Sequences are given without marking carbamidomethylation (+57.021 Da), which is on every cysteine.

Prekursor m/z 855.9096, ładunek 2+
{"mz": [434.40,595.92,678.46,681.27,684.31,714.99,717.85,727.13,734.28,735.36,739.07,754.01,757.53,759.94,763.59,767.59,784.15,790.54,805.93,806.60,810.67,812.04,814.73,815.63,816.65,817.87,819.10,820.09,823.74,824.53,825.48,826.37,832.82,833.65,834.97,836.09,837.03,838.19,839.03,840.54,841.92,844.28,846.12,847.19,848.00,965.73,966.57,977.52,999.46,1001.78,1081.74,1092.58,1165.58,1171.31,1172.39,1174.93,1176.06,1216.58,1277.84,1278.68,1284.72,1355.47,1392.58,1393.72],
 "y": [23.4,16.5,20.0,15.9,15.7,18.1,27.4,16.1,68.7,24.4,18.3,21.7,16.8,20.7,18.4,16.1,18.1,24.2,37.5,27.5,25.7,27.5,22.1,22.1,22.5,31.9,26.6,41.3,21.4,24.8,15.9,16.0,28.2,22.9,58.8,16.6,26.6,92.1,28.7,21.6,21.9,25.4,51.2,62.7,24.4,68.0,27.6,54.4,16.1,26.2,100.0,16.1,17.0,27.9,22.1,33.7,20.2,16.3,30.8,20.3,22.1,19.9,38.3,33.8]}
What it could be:
#1 ANAVALGDCQAAIDATK + a sodium ion in place of a proton (+21.982 Da) (site open) (prob. 90%)
Precursor neutral mass: 1709.805 Da
Annotated peaks: 434.40: y4; 977.52: y9; 1171.31: y11; 1284.72: y12; 1355.47: y13; 678.46: y13(2+); 763.59: y15(2+); 734.28: b8; 1277.84: b13; 1392.58: b14; 847.19: precursor-H2O(2+); 735.36: b8 13C; 1172.39: y11 13C; 1278.68: b13 13C; 1393.72: b14 13C

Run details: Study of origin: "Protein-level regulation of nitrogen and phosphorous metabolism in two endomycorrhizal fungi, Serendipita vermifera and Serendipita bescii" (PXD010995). Derived from Serendipita vermifera MAFF 305830. Sample details: method: 2D LC-MS/MS, LTQ Orbitrap. Proteins were proteolysed with trypsin. Fragment tolerance: 0.5 m/z.